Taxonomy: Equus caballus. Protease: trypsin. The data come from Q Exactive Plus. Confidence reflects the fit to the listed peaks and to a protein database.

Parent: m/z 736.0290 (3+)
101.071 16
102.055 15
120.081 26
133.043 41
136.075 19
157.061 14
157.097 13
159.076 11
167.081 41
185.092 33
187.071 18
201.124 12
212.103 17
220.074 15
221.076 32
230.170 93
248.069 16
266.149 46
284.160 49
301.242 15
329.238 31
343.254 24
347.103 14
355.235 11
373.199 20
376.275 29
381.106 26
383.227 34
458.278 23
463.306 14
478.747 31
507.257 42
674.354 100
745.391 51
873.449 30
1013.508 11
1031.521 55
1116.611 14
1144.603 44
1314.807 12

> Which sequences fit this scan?
(tmt)-VETDAQTGLPSVVLGEC(cam)SD (0.99)

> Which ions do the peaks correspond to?
101.07 immonium Q; 102.06 immonium E; 133.04 immonium C(cam); 221.08 y2; 230.17 intact tag; 266.15 int PSV-H2O; 284.16 int PSV; 301.24 a1; 329.24 b1; 347.10 int GEC(cam); 381.11 y3; 383.23 int PSVV; 458.28 b2; 674.35 b4; 745.39 b5; 873.45 b6; 1013.51 b8-H2O; 1031.52 b8; 1116.61 a9; 1144.60 b9

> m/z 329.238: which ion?
The ion b1 accounts for m/z 329.238: the first residue (V), charge 1+.

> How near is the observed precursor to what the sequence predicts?
Theoretical m/z = 736.0297, thus error = -1.0 ppm.

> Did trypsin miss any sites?
None present.